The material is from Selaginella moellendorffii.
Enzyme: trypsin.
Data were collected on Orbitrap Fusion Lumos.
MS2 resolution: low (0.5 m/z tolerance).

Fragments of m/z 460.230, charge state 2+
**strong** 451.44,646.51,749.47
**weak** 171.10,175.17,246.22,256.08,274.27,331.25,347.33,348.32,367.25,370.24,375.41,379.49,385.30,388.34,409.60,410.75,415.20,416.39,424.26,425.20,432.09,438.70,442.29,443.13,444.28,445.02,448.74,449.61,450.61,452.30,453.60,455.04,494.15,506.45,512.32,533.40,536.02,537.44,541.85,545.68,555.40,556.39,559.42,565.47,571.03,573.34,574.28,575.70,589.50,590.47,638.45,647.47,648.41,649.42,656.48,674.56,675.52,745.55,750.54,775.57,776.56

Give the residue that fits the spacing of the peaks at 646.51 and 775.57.
For a gap of 129.06, the match is glutamate (E), with residue mass 129.04.

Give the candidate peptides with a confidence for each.
  GSEGELTAR - 99%

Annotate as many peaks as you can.
mz,ion
274.27,b3
347.33,y3
388.34,y7^2
442.29,b5-H2O
451.44,precursor-H2O^2
555.40,b6-H2O
556.39,b6-H2O isotope
573.34,b6
574.28,b6 isotope
589.50,y5
590.47,y5 isotope
646.51,y6
647.47,y6 isotope
674.56,b7
675.52,b7 isotope
775.57,y7
776.56,y7 isotope

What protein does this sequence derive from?
Alpha-galactosidase (SELMODRAFT_83268, D8R2L4), residues 87 to 95; number of other genes with the same peptide: 1.